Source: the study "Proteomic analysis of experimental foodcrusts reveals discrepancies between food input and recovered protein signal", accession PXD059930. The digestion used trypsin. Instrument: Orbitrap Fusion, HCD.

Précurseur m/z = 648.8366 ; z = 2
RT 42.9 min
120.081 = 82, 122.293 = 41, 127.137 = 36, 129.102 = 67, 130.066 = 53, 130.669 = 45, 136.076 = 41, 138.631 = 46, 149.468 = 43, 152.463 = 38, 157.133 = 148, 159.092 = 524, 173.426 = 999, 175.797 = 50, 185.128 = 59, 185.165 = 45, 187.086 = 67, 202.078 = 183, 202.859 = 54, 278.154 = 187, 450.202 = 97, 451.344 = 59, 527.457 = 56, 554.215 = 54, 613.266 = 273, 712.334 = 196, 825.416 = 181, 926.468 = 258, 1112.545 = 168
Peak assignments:
  278.154 y2
  450.202 y4
  613.266 y5
  712.334 y6
  825.416 y7
  926.468 y8
  1112.545 y9
  185.128 b2
  129.102 y1-H2O
  157.133 a2
  136.076 immonium Y
  159.092 immonium W
Putative IDs:
1. LAWTLVYGDMK	almost certain
Error: +0.2 ppm | Matched intensity: 53% | Backbone bonds with an ion: 7 of 10 | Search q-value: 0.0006 | Protein match: Titin (LOC106582275, A0A1S3NZ45) | Taxon: Salmo salar | Observed mass: 1295.659 Da | Order taken from the database: L1-A2, G8-D9, M10-K11